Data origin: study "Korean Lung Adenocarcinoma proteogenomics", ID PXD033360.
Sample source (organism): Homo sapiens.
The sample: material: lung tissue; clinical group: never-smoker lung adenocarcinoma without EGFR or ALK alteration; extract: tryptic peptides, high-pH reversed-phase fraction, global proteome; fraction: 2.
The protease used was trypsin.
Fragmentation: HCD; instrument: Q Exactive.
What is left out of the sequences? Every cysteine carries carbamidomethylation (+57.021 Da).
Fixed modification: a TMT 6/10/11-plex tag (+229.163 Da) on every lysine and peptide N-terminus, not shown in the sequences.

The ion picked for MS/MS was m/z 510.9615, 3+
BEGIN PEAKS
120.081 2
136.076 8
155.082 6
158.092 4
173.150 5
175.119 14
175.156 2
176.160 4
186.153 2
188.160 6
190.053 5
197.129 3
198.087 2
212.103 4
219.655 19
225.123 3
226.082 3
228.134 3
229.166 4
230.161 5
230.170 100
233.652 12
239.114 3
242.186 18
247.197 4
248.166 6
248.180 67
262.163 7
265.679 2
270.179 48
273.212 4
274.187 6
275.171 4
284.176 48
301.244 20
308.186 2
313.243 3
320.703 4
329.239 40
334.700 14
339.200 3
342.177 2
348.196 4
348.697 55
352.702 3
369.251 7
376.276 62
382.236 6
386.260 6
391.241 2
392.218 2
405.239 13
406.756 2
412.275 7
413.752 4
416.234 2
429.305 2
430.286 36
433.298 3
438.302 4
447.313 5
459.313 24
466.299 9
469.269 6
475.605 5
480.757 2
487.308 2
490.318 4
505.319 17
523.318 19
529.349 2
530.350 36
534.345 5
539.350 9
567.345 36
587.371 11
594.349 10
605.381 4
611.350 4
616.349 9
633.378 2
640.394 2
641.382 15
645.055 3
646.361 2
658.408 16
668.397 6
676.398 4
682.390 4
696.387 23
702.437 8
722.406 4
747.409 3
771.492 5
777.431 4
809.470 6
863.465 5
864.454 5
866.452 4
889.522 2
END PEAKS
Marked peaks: 376.276 y(1) | 594.349 y(3) | 722.406 y(4) | 329.239 b(1) | 430.286 b(2) | 567.345 b(3) | 284.176 b(3)++ | 696.387 b(4) | 348.697 b(4)++ | 809.470 b(5) | 405.239 b(5)++ | 469.269 b(6)++ | 459.313 y(2)-CH4SO | 530.350 y(3)-CH4SO | 658.408 y(4)-CH4SO | 771.492 y(5)-CH4SO | 412.275 b(2)-H2O | 275.171 b(3)-H2O++ | 301.244 a(1) | 539.350 a(3) | 668.397 a(4) | 230.170 tag ion
Top candidate: VTHELQAM[+15.9949]K
Match confidence: 0.99
Other candidates: none found
Modified residues: oxidation on M8; Elemental formula: C61[13C]8H117N15[15N]2O19S; Precursor error: -1.0 ppm; Backbone bonds with an ion: 7 of 8; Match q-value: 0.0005; Source protein: 26S proteasome regulatory subunit 6A (PSMC3, P17980); Protein's organism: Homo sapiens; Measured neutral mass: 1529.863 Da